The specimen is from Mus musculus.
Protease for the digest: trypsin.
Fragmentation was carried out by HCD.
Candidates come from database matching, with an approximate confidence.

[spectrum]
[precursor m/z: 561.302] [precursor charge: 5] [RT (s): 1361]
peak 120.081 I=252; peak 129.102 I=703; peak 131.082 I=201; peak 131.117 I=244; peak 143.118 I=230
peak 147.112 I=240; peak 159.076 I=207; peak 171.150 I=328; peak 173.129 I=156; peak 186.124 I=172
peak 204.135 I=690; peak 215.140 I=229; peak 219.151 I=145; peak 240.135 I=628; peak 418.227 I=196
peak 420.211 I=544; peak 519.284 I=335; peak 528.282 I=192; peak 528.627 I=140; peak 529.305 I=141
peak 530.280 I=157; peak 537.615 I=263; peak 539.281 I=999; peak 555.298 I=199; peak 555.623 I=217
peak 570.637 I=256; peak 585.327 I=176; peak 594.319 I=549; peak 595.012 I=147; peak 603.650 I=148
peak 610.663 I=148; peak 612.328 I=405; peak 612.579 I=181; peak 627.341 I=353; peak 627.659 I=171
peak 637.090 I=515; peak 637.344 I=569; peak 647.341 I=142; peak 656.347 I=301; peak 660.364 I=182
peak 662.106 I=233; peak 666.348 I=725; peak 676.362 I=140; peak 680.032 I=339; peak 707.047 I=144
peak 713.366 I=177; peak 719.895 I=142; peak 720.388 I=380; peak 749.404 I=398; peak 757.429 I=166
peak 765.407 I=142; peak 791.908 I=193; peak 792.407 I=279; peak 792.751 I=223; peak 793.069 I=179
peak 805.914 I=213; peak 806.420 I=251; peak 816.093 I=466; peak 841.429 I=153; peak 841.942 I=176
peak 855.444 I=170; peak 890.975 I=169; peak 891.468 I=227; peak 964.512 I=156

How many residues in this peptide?
26 residues in total.

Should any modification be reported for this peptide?
None to report.

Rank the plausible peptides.
GTVVAEKDRPHEGTRPVHAVFVSEGK (99%)

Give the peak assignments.
b6-H2O+ (539.281), y6+ (666.348), y1-H2O+ (129.102), y2+ (204.135), b3-H2O+ (240.135), y4+ (420.211), y22+++ (816.093), y20+++ (749.404), b19+++ (680.032), y5+ (519.284), b18+++ (656.347), y21+++ (792.407), imm. F (120.081), y1+ (147.112), b2+ (159.076), a2+ (131.082), y10-NH3++ (528.282), y11++ (585.327), y2-H2O+ (186.124), b17+++ (610.663), y7+ (765.407)